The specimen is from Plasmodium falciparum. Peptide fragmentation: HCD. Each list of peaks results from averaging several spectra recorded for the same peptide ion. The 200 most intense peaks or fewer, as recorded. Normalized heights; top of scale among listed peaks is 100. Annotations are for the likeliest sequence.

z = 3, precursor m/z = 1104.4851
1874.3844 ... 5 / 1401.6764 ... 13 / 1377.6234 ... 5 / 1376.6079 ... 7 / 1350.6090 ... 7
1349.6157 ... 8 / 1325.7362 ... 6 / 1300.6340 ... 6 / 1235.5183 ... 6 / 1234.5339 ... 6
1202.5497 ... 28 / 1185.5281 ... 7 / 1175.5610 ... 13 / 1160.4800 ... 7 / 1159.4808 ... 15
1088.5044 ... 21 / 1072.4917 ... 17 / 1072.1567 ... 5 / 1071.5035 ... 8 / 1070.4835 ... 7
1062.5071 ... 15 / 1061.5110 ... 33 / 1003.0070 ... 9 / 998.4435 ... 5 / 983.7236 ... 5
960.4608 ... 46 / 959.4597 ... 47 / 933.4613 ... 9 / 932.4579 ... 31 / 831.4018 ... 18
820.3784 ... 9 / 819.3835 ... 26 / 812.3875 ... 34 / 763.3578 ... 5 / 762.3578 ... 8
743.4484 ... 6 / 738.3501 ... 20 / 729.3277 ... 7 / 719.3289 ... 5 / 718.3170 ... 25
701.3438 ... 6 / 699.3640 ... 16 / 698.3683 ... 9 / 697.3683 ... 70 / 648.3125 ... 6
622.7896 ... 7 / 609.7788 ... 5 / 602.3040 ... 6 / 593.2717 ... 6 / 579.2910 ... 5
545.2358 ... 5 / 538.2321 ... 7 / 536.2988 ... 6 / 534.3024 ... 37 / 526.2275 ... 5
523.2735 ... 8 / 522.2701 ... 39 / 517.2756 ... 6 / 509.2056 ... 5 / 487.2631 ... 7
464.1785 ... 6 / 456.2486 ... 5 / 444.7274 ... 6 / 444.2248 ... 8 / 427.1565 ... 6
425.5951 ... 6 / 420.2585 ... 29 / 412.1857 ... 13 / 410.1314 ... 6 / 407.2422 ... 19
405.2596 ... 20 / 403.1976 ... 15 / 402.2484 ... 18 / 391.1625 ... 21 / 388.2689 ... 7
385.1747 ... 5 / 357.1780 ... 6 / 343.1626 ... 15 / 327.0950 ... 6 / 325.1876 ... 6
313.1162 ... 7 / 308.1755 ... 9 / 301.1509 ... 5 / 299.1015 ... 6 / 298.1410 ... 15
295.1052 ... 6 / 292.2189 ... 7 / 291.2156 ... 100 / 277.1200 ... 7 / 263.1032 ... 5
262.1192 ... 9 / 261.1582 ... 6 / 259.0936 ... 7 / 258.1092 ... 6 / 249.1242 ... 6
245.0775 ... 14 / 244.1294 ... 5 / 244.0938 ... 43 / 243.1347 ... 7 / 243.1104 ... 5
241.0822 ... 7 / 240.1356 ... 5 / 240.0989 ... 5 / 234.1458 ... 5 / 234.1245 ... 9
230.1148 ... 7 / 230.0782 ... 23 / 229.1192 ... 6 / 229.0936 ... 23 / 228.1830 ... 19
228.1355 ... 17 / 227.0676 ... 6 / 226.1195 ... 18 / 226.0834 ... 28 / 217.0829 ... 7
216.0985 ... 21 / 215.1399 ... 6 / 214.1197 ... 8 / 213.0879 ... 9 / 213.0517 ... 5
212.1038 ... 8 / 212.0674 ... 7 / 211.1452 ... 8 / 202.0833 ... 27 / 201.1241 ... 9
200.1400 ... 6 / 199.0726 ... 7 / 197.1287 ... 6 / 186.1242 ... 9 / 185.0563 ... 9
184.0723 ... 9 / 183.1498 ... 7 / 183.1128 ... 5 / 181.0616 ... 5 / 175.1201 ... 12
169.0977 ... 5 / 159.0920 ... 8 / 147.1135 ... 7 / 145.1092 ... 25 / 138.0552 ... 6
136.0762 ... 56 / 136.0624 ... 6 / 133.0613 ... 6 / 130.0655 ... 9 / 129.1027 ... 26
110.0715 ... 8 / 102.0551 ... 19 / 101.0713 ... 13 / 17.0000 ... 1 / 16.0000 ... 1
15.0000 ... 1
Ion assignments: 102.0551 = imm. E, 136.0762 = imm. Y, 145.1092 = tag ion, 184.0723 = int. SN-H2O, 186.1242 = int. VN-CO, 202.0833 = int. SN, 214.1197 = int. VN, 215.1399 = int. LE-CO, 216.0985 = int. EN-CO, 226.0834 = int. EN-H2O, 234.1245 = int. NF-CO, 243.1347 = int. LE, 244.0938 = int. EN, 249.1242 = int. FE-CO, 262.1192 = int. NF, 263.1032 = int. FD, 277.1200 = int. FE, 291.2156 = y1, 292.2189 = y1 M+1, 308.1755 = b1, 357.1780 = int. LEN, 391.1625 = int. FEN, 402.2484 = y2-H2O, 407.2422 = b2, 420.2585 = y2, 517.2756 = y3-NH3, 534.3024 = y3, 538.2321 = int. FENF, 648.3125 = b5-NH3, 697.3683 = y4, 698.3683 = y4 M+1, 762.3578 = b6-NH3, 763.3578 = b6-NH3 M+1, 812.3875 = y5, 819.3835 = b7-NH3, 820.3784 = b7-NH3 M+1, 932.4579 = b8-NH3, 933.4613 = b8-NH3 M+1, 959.4597 = y6, 960.4608 = y6 M+1, 1061.5110 = b9-NH3, 1062.5071 = b9-NH3 M+1, 1088.5044 = y7, 1185.5281 = y8-NH3, 1202.5497 = y8, 1349.6157 = y9, 1350.6090 = y9 M+1
Interpretation: [iTRAQ4plex]-YVNGSNGLENS[Phospho]NVFENFNEFDYNEK[iTRAQ4plex] (confidence 85%)
PTMs: an iTRAQ 4-plex tag on the N-terminus, phosphorylation on S11 and an iTRAQ 4-plex tag on K25; Matched intensity: 51%; Cleavages seen: 11 of 24; Order not shown by the fragments: N3-N16